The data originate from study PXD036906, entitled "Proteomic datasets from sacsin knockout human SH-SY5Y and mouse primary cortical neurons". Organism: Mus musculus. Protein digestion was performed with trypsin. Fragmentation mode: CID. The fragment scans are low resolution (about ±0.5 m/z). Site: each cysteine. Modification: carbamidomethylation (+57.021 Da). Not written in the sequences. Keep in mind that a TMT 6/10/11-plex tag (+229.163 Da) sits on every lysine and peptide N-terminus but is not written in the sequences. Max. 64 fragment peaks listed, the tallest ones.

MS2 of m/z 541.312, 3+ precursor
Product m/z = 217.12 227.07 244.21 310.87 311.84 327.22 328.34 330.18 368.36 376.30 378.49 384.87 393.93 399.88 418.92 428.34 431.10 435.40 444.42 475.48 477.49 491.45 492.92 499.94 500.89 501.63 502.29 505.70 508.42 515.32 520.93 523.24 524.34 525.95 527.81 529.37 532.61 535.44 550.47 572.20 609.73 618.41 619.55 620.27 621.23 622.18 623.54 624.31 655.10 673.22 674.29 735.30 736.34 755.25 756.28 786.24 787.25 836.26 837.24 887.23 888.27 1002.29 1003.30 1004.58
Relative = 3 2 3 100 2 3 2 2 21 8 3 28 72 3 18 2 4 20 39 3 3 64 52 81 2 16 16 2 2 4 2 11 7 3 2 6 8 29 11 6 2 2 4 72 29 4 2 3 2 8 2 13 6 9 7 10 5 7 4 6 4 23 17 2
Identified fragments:
* 376.30 = y1+ +K
* 523.24 = y2+ +F
* 620.27 = y3+ +P
* 310.87 = y3++
* 735.30 = y4+ +D
* 368.36 = y4++
* 836.26 = y5+ +T
* 418.92 = y5++
* 572.20 = b4+
* 673.22 = b5+ +T
* 786.24 = b6+ +I
* 393.93 = b6++
* 444.42 = b7++ +T
* 1002.29 = b8+ +D
* 501.63 = b8++
* 550.47 = b9++ +P
* 384.87 = b6-H2O++
* 435.40 = b7-H2O++
* 492.92 = b8-H2O++
* 535.44 = precursor-H2O+++
* 621.23 = y3+ isotope
* 674.29 = b5+ isotope
* 736.34 = y4+ isotope
* 787.25 = b6+ isotope
* 837.24 = y5+ isotope
* 1003.30 = b8+ isotope
Likeliest peptide: DVGATITDPFK
Probability: 99%
Mods: only the fixed ones | Formula: C68[13C]8H122N14[15N]2O22 | Calculated monoisotopic mass: 1620.9129 Da | Explained intensity: 69% | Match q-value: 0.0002 | Taxon: Mus musculus | Measured neutral mass: 1620.914 Da | Termini: one end was not made by the enzyme | Order not fixed by the main ion series: D1-A4